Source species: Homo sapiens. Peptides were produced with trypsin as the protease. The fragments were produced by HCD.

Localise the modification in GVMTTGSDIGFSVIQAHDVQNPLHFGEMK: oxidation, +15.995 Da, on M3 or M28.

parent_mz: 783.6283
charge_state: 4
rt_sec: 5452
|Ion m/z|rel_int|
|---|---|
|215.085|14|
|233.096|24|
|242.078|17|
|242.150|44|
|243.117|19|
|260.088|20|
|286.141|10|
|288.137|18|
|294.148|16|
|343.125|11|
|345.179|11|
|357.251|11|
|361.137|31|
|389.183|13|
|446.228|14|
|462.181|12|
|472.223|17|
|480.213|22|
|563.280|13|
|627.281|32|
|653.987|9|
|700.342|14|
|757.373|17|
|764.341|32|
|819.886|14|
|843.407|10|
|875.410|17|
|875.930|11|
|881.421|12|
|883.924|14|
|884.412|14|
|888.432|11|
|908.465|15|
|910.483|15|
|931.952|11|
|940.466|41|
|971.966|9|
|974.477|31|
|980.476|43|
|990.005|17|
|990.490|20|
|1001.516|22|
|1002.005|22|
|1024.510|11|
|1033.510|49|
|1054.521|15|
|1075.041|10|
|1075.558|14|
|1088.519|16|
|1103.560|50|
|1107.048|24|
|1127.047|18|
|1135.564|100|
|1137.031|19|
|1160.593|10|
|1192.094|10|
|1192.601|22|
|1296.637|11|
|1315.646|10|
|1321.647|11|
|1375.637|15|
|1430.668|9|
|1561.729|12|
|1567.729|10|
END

Localization to M28 is in line with y6 at 764.341, y18^2 at 1033.510 and y20^2 at 1135.564; localization to M3 is not. GVMTTGSDIGFSVIQAHDVQNPLHFGEM[Oxidation]K, modified at M28.

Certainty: almost certain
What each peak is:
294.148 y2
480.213 y4
627.281 y5
764.341 y6
974.477 y8
1088.519 y9
1315.646 y11
1430.668 y12
1567.729 y13
819.886 y14^2
883.924 y15^2
940.466 y16^2
990.005 y17^2
1033.510 y18^2
1107.048 y19^2
1135.564 y20^2
757.373 y20^3
1192.094 y21^2
1321.647 y24^2
881.421 y24^3
288.137 b3
389.183 b4
563.280 y5-CH4SO
700.342 y6-CH4SO
910.483 y8-CH4SO
875.410 y15-NH3^2
908.465 y16-CH4SO^2
931.952 y16-NH3^2
1001.516 y18-CH4SO^2
1024.510 y18-H2O^2
1075.041 y19-CH4SO^2
1103.560 y20-CH4SO^2
1127.047 y20-NH3^2
472.223 b5-H2O
215.085 int MT-H2O
233.096 int MT
242.078 int GSD-H2O
242.150 int IQ
260.088 int GSD
286.141 int DIG
361.137 int TGSD
1192.601 y21^2 iso1